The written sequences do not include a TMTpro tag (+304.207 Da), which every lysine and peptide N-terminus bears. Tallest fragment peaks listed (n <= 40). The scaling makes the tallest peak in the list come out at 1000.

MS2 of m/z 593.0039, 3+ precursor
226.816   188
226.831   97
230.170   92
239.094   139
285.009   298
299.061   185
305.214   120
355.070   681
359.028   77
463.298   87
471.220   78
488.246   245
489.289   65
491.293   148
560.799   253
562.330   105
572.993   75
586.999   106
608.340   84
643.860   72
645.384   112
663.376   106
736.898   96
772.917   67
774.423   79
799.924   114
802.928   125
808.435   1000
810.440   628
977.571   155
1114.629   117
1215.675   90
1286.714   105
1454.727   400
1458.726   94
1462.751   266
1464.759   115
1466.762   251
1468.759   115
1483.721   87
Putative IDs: {"WATHGKPSER": 0.99}
Elemental formula: C67[13C]14H127N19[15N]4O21; Mass error: -1.6 ppm; Bonds covered: 5 of 9; Source protein: Glutamine--fructose-6-phosphate aminotransferase [isomerizing] (glmS, Q6MHW0); Residues: 74-83; Order not shown by the fragments: G5-K6, P7-R10
Fragment matches:
226.816   188 ?
226.831   97 ?
230.170   92 ?
239.094   139 ?
285.009   298 ?
299.061   185 ?
305.214   120 tag ion
355.070   681 ?
359.028   77 ?
463.298   87 a1
471.220   78 y4-NH3
488.246   245 y4
489.289   65 y6++
491.293   148 b1
560.799   253 ?
562.330   105 b2
572.993   75 ?
586.999   106 precursor-H2O+++
608.340   84 y8++
643.860   72 y9++
645.384   112 b6++
663.376   106 b3
736.898   96 ?
772.917   67 ?
774.423   79 ?
799.924   114 ?
802.928   125 ?
808.435   1000 ?
810.440   628 ?
977.571   155 y6
1114.629   117 y7
1215.675   90 y8
1286.714   105 y9
1454.727   400 ?
1458.726   94 ?
1462.751   266 ?
1464.759   115 ?
1466.762   251 ?
1468.759   115 ?
1483.721   87 ?

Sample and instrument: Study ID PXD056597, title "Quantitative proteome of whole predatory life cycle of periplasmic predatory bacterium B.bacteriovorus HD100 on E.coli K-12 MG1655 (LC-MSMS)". Derived from Bdellovibrio bacteriovorus HD100. The sample: strain: HD100 and K-12 MG1655; material: cell pellet; genotype: wild type; medium: Ca/HEPES buffer. The sample was digested using trypsin. Recorded on Orbitrap Fusion Lumos.